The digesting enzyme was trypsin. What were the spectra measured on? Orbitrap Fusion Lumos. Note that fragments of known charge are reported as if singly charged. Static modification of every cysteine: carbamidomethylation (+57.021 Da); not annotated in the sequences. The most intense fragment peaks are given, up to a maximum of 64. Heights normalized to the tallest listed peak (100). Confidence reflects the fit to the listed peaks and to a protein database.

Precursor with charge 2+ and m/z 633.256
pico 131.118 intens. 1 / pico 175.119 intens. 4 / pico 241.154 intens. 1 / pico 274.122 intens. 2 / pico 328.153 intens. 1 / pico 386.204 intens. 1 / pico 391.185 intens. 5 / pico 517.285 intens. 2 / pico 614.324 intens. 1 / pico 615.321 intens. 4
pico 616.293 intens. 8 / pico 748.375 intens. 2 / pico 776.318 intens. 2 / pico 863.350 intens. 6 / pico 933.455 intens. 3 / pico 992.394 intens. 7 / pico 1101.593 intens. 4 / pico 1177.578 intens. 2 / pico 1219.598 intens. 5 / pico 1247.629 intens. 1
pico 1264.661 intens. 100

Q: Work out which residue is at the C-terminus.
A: R, arginine.

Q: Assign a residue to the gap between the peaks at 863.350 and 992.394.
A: The interval measures 129.044 and matches glutamate (E), residue mass 129.043.

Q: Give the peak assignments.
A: 175.119 y_1 | 616.293 y_5 | 776.318 y_6 | 863.350 y_7 | 992.394 y_8 | 274.122 b_2

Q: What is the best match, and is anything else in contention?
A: LCESCPSCPR
Estimated probability: 0.99
Other possibilities: none close

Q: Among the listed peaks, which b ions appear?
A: b2.

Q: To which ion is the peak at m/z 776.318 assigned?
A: m/z 776.318 represents y_6, namely the last 6 residues (CPSCPR), charge 1+.

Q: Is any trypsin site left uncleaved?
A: No, none.

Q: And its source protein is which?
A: Endoribonuclease Dicer (Dicer1, Q8R418), residues 192 to 201.